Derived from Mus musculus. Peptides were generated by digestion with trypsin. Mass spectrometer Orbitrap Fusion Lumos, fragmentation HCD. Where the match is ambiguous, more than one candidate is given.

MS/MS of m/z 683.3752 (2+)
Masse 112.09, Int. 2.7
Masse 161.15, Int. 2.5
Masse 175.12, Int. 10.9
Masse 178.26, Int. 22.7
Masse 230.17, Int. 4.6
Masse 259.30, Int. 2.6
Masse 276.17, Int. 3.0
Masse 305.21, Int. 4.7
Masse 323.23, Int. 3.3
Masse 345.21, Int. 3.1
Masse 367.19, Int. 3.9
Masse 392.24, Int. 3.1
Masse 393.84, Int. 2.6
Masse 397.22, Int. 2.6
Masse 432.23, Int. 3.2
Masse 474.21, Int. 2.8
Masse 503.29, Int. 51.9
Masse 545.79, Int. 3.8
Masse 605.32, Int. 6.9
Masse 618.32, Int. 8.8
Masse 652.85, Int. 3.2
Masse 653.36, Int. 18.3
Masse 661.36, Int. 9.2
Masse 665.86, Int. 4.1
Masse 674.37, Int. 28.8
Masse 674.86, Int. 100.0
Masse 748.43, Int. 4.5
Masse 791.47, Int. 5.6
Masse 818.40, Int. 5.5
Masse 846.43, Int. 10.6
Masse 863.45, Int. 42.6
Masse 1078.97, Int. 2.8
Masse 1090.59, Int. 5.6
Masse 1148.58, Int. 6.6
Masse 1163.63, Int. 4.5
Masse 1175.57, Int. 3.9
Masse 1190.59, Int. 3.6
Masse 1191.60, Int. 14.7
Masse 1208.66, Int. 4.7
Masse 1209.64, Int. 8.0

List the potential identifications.
[TMTpro]-SRAEDLNTR, 0.99

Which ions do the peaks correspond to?
112.09 = imm(R-NH3), 175.12 = y_1, 276.17 = y_2, 305.21 = whole tag, 392.24 = b_1, 432.23 = b_5++, 503.29 = y_4, 545.79 = b_7++, 618.32 = y_5, 674.37 = parent-H2O++, 674.86 = parent-NH3++, 748.43 = b_4, 818.40 = y_7, 846.43 = b_5-NH3, 863.45 = b_5, 1090.59 = b_7

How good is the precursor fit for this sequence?
The error is +1.9 ppm relative to the theoretical m/z of 683.3739.

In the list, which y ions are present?
y1, y2, y4, y5 and y7.

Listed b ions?
b1, b4, b5 and b7.

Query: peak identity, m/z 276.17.
m/z 276.17 is identified as y_2, representing the last 2 residues (TR), charge 1+.